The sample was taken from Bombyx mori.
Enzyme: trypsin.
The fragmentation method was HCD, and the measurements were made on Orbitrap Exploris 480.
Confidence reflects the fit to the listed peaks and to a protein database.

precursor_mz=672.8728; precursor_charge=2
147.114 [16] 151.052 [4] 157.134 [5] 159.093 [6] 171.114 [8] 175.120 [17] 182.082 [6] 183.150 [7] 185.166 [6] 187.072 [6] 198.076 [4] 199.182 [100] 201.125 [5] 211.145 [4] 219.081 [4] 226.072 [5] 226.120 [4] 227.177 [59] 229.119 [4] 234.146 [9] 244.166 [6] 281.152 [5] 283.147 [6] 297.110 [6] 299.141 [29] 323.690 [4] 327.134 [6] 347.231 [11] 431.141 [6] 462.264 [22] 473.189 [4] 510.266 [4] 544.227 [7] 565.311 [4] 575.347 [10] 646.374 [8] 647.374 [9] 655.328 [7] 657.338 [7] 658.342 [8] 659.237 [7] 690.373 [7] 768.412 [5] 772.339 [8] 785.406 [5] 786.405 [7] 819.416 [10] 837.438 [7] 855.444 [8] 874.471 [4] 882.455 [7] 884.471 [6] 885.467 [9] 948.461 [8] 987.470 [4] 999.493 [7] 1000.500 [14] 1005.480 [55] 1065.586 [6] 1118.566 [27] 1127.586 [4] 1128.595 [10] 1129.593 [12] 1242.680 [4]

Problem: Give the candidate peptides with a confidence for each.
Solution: LLIGEEDIDLSK (99%)

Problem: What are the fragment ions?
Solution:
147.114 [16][y(1)] 151.052 [4][unknown] 157.134 [5][unknown] 159.093 [6][unknown] 171.114 [8][internal IG] 175.120 [17][unknown] 182.082 [6][unknown] 183.150 [7][unknown] 185.166 [6][unknown] 187.072 [6][internal GE] 198.076 [4][unknown] 199.182 [100][a(2)] 201.125 [5][internal LS] 211.145 [4][unknown] 219.081 [4][unknown] 226.072 [5][unknown] 226.120 [4][unknown] 227.177 [59][b(2)] 229.119 [4][internal DI] 234.146 [9][y(2)] 244.166 [6][unknown] 281.152 [5][unknown] 283.147 [6][unknown] 297.110 [6][unknown] 299.141 [29][unknown] 323.690 [4][unknown] 327.134 [6][unknown] 347.231 [11][y(3)] 431.141 [6][internal GEED] 462.264 [22][y(4)] 473.189 [4][internal EDID] 510.266 [4][unknown] 544.227 [7][unknown] 565.311 [4][unknown] 575.347 [10][y(5)] 646.374 [8][unknown] 647.374 [9][unknown] 655.328 [7][unknown] 657.338 [7][unknown] 658.342 [8][unknown] 659.237 [7][unknown] 690.373 [7][y(6)] 768.412 [5][unknown] 772.339 [8][unknown] 785.406 [5][unknown] 786.405 [7][unknown] 819.416 [10][y(7)] 837.438 [7][unknown] 855.444 [8][unknown] 874.471 [4][unknown] 882.455 [7][unknown] 884.471 [6][unknown] 885.467 [9][unknown] 948.461 [8][y(8)] 987.470 [4][y(9)-H2O] 999.493 [7][unknown] 1000.500 [14][unknown] 1005.480 [55][y(9)] 1065.586 [6][unknown] 1118.566 [27][y(10)] 1127.586 [4][unknown] 1128.595 [10][unknown] 1129.593 [12][unknown] 1242.680 [4][unknown]

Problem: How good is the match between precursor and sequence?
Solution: Calculated m/z: 672.8665; error: +9.4 ppm.

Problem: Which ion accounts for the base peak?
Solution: At m/z 199.182 the ion is a(2), which denotes the first 2 residues (LL), charge 1+, minus CO.

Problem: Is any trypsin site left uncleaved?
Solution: No site was missed.

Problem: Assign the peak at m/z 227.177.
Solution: m/z 227.177 is due to b(2), that is, the first 2 residues (LL), charge 1+.